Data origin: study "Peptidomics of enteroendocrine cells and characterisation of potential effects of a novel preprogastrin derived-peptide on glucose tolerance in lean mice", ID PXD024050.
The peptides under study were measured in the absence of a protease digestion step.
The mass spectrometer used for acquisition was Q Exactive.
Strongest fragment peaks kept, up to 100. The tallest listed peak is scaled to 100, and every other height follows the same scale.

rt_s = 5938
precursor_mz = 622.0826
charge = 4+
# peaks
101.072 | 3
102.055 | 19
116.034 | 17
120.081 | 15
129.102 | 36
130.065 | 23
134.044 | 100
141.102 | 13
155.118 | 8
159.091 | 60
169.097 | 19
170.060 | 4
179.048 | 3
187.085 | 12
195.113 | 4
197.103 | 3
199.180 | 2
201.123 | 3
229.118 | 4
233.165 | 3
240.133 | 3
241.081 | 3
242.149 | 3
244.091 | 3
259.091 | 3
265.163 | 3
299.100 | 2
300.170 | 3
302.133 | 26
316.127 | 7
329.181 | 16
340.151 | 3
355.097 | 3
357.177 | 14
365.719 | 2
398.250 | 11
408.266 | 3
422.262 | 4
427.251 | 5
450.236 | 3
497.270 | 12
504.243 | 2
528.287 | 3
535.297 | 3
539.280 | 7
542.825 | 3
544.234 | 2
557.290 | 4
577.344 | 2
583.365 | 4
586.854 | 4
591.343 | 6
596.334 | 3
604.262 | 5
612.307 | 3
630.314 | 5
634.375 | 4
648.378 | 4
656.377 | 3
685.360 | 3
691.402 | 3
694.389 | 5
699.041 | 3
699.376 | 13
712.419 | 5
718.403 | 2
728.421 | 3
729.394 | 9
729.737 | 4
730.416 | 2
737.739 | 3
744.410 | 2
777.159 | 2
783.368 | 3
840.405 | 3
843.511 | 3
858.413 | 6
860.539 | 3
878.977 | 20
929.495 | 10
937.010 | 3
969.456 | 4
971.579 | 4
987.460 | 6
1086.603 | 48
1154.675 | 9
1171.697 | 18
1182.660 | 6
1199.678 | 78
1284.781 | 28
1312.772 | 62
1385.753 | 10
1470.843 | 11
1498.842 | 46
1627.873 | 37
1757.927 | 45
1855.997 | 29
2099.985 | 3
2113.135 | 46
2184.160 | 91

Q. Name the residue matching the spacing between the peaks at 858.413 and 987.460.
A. The distance between the peaks is 129.047, which fits the residue mass of glutamate (E), 129.043.

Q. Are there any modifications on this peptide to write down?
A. No, none to report.

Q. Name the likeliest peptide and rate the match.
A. GRALGKFLQDILWEEVKEAPAD [very strong]

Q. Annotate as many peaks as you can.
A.
134.044: y1
302.133: y3
630.314: y6
858.413: y8
987.460: y9
398.250: b4
583.365: b6
365.719: b7++
843.511: b8
422.262: b8++
971.579: b9
1086.603: b10
1199.678: b11
1312.772: b12
1498.842: b13
1627.873: b14
878.977: b15++
1855.997: b16
2113.135: b18
2184.160: b19
116.034: y1-H2O
840.405: y8-H2O
969.456: y9-H2O
197.103: b2-NH3
712.419: b7-H2O
535.297: b10-NH3++
1182.660: b11-NH3
591.343: b11-H2O++
648.378: b12-NH3++
1171.697: a11
1284.781: a12
1470.843: a13
141.102: internal AP-CO
169.097: internal AP
201.123: internal DI-CO
229.118: internal DI
240.133: internal APA
241.081: internal EE-H2O
242.149: internal LQ
244.091: internal QD
259.091: internal EE
300.170: internal LW
316.127: internal WE
329.181: internal KEA
357.177: internal LQD
504.243: internal FLQD
544.234: internal WEEV
101.072: Imm-Q
102.055: Imm-E
120.081: Imm-F
159.091: Imm-W

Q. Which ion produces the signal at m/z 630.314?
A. That peak, m/z 630.314, is y6: the last 6 residues (KEAPAD), charge 1+.